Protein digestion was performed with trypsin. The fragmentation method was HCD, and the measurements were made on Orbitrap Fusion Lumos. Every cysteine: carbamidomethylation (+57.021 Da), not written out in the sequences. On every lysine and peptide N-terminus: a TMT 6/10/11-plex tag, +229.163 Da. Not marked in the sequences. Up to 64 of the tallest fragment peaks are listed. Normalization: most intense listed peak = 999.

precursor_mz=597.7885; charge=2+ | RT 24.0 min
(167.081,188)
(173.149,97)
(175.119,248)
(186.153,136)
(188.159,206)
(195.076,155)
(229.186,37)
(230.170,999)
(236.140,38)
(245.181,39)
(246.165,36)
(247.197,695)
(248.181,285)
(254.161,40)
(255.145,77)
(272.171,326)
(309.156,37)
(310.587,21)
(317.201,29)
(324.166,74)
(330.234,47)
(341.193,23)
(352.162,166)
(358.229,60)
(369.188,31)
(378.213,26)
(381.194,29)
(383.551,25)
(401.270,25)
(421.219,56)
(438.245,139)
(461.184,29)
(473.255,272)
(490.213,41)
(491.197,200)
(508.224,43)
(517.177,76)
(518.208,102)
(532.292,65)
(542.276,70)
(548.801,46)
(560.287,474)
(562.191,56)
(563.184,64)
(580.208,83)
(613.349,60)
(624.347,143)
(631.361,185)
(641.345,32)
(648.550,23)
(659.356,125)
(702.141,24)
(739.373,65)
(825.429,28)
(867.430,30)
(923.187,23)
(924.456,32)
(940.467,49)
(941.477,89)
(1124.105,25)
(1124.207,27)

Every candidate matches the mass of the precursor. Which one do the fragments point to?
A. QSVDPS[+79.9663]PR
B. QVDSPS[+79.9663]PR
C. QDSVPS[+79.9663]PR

It's C: QDSVPS[+79.9663]PR.

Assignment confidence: very strong
Marked peaks: 175.119 y1; 272.171 y2; 358.229 b1; 473.255 b2; 560.287 b3; 659.356 b4; 254.161 y2-H2O; 255.145 y2-NH3; 341.193 y3-H3PO4; 438.245 y4-H3PO4; 518.208 y4-H2O; 624.347 y6-H3PO4; 542.276 b3-H2O; 641.345 b4-H2O; 825.429 b6-H3PO4; 330.234 a1; 532.292 a3; 631.361 a4; 548.801 precursor-H3PO4++; 230.170 cleaved tag